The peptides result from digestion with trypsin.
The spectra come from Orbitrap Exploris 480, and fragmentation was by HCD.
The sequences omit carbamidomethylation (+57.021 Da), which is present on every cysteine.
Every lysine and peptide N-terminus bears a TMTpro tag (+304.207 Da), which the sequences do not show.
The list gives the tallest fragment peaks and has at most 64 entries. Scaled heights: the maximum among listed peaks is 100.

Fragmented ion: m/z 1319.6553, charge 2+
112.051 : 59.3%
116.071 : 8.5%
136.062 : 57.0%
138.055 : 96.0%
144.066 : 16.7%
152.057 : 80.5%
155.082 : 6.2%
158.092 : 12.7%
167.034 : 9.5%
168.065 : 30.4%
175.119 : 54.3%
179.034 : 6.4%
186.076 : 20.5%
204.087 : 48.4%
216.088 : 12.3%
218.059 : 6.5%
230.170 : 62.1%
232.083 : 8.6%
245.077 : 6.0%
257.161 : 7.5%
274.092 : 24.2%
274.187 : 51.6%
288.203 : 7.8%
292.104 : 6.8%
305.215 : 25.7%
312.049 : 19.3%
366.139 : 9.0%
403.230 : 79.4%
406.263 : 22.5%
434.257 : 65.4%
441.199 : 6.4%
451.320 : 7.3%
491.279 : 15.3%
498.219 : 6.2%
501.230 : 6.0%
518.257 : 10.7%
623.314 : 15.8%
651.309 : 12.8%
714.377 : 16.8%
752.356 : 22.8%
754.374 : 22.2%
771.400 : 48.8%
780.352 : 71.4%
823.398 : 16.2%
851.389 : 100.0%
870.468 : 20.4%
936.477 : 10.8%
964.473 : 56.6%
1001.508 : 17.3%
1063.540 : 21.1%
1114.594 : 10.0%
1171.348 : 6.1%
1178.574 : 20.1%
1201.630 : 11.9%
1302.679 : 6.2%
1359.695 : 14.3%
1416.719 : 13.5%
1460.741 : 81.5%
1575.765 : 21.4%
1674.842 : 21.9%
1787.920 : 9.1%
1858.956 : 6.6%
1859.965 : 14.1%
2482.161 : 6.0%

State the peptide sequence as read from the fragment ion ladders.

The precursor sits at m/z 1319.6553 with charge 2+, so the neutral mass is 2637.296 Da.

y series, reading in from the C-terminus, initial value water plus a proton (19.018):
y1 175.119: +156.101 = R
y2 274.187: +99.068 = V
y3 403.230: +129.043 = E
y4 518.257: +115.027 = D
y6 714.377: +196.120 = perhaps P + V (order unknown)
y7 771.400: +57.023 = G
y8 870.468: +99.068 = V
y9 1001.508: +131.040 = M
y10 1114.594: +113.086 = L/I
y11 1201.630: +87.036 = S
y12 1302.679: +101.049 = T
y13 1359.695: +57.016 = G
y14 1460.741: +101.046 = T
y15 1575.765: +115.024 = D
y16 1674.842: +99.077 = V
y17 1787.920: +113.078 = L/I
y18 1858.956: +71.036 = A
Taking the last y ion from MH+ leaves 779.35 = a gap, not read here

For the b series, read from the N-terminus and start from a proton (1.007):
b1 434.257: +433.250 = E with the terminal +304.21
b2 491.279: +57.022 = G
b3 651.309: +160.030 = C(+57.02)
b4 780.352: +129.043 = E
b5 851.389: +71.037 = A
b6 964.473: +113.084 = L/I
b7 1063.540: +99.067 = V
b8 1178.574: +115.034 = D

So far the sequence reads EGCEALVDTGTSLMVG<196.120>DEVR, with masses in place of the unread parts. L is written for L/I.

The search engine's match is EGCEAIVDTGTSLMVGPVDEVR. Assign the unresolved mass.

The gap of 196.120 is PV, calculated 196.121.
The peptide's calculated mass is 2637.295 Da.

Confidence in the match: very high, 99%
Matched peaks: [(155.082, "internal-GP"), (158.092, "y_1-NH3"), (175.119, "y_1"), (218.059, "internal-GC"), (245.077, "internal-DE"), (257.161, "y_2-NH3"), (274.187, "y_2"), (305.215, "cleaved tag"), (403.230, "y_3"), (406.263, "a_1"), (434.257, "b_1"), (441.199, "internal-PVDE"), (491.279, "b_2"), (501.230, "y_4-NH3"), (518.257, "y_4"), (623.314, "a_3"), (651.309, "b_3"), (714.377, "y_6"), (752.356, "a_4"), (754.374, "y_7-NH3"), (771.400, "y_7"), (780.352, "b_4"), (823.398, "a_5"), (851.389, "b_5"), (870.468, "y_8"), (936.477, "a_6"), (964.473, "b_6"), (1001.508, "y_9"), (1063.540, "b_7"), (1114.594, "y_10"), (1178.574, "b_8"), (1201.630, "y_11"), (1302.679, "y_12"), (1359.695, "y_13"), (1460.741, "y_14"), (1575.765, "y_15"), (1674.842, "y_16"), (1787.920, "y_17"), (1858.956, "y_18"), (1859.965, "y_18 isotope")]